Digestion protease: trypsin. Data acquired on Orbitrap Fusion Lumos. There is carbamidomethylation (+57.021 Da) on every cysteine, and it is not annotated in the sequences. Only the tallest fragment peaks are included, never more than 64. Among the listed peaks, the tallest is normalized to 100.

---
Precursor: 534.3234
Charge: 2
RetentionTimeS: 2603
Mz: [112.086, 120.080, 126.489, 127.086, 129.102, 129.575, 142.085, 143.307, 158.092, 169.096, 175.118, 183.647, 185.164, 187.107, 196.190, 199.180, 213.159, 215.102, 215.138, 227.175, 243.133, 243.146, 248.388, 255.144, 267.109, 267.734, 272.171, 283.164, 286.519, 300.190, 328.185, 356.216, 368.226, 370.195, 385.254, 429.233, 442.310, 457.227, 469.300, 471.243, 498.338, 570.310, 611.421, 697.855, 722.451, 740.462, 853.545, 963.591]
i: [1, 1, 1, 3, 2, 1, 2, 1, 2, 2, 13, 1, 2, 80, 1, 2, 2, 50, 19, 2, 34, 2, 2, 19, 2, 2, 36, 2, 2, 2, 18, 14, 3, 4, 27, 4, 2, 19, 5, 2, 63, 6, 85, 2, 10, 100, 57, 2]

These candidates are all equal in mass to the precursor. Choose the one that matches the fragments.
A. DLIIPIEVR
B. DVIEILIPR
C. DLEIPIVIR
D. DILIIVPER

B = DVIEILIPR. Matched ions (b and y): 1 for A, 11 for B, 2 for C and 1 for D.

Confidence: 99%
Fragment matches:
175.12 → y1
272.17 → y2
385.25 → y3
498.34 → y4
611.42 → y5
740.46 → y6
853.55 → y7
215.10 → b2
328.19 → b3
457.23 → b4
570.31 → b5
158.09 → y1-NH3
255.14 → y2-NH3
368.23 → y3-NH3
722.45 → y6-H2O
187.11 → a2
300.19 → a3
429.23 → a4
185.16 → int VI-CO
199.18 → int IL-CO
213.16 → int VI
215.14 → int IE-CO
227.18 → int IL
243.13 → int IE
356.22 → int IEI
469.30 → int IEIL
112.09 → imm R-NH3